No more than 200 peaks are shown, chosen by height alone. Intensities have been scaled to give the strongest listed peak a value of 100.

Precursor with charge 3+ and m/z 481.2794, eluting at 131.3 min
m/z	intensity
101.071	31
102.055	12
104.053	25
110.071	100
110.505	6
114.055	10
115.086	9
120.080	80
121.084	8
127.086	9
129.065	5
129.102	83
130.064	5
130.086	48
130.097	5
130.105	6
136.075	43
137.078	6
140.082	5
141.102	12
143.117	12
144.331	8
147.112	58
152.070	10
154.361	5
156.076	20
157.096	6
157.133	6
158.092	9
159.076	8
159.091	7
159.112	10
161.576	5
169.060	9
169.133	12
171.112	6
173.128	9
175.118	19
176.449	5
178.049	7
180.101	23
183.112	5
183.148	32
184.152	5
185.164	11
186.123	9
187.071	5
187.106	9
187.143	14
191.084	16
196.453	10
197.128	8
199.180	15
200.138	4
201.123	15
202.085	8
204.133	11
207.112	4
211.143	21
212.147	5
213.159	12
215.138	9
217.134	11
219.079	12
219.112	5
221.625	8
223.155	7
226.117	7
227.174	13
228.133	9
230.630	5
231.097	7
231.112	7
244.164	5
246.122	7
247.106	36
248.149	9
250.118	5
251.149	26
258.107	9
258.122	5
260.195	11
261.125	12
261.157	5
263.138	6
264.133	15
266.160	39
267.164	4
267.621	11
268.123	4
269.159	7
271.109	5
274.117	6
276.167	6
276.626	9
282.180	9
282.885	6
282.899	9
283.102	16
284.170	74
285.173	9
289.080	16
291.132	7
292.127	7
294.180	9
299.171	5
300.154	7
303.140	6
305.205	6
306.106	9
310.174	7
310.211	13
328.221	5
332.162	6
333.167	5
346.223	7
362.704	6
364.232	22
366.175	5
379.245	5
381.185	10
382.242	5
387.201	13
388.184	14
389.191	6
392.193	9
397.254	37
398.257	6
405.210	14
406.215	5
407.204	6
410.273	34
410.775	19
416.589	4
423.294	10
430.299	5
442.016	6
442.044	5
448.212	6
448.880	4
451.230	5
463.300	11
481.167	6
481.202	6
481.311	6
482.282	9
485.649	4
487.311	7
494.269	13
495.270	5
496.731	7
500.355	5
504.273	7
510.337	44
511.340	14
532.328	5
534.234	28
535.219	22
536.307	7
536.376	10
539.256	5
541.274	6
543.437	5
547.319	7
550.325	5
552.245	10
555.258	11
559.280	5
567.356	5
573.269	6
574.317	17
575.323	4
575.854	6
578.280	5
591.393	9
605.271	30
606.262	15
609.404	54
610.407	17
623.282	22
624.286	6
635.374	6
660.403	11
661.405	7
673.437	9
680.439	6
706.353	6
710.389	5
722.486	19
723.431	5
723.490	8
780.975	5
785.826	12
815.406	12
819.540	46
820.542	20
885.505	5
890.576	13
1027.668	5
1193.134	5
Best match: QYLM(ox)APLVLLHK
Posterior probability: 0.99
Modifications: oxidation on M4
Monoisotopic mass: 1440.8163 Da
Mass error: +0.1 ppm
Share of listed intensity explained: 55%
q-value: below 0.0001
Observed mass: 1440.816 Da
Order taken from the database: Q1-Y2
Matched peaks: 101.071 a1; 104.053 M immonium; 110.071 H immonium; 129.102 y1-H2O; 130.086 y1-NH3; 136.075 Y immonium; 137.078 Y immonium isotope; 147.112 y1; 183.148 internal PL-CO; 184.152 internal PL-CO isotope; 185.164 internal LV-CO; 191.084 internal M(ox)A-CO; 199.180 internal LL-CO; 211.143 internal PL; 212.147 internal PL isotope; 213.159 internal LV; 219.079 internal M(ox)A; 223.155 internal LH-CO; 227.174 internal LL; 251.149 internal LH; 261.125 internal LM(ox); 264.133 a2; 266.160 y2-H2O; 267.164 y2-H2O isotope; 274.117 b2-H2O; 282.180 internal APL; 284.170 y2; 285.173 y2 isotope; 292.127 b2; 305.205 y5^2; 310.211 internal PLV; 332.162 internal LM(ox)A; 364.232 internal LLH; 379.245 y3-H2O; 387.201 b3-H2O; 388.184 b3-NH3; 389.191 b3-NH3 isotope; 397.254 y3; 398.257 y3 isotope; 405.210 b3; 406.215 b3 isotope; 410.273 y7^2; 410.775 y7^2 isotope; 423.294 internal PLVL; 463.300 internal VLLH; 510.337 y4; 511.340 y4 isotope; 534.234 b4-H2O; 535.219 b4-NH3; 536.376 internal PLVLL; 552.245 b4; 559.280 b5-CH4SO; 575.854 y10^2; 605.271 b5-H2O; 609.404 y5; 610.407 y5 isotope; 623.282 b5; 624.286 b5 isotope; 673.437 internal PLVLLH; 722.486 y6; 723.490 y6 isotope; 815.406 b7-H2O; 819.540 y7; 820.542 y7 isotope; 890.576 y8

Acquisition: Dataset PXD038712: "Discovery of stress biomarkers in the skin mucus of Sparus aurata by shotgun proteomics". Organism: Sparus aurata. Conditions of this sample: material: skin mucus; treatment: hypoxia. The protein sample was treated with trypsin for digestion. The peptides were measured on Q Exactive.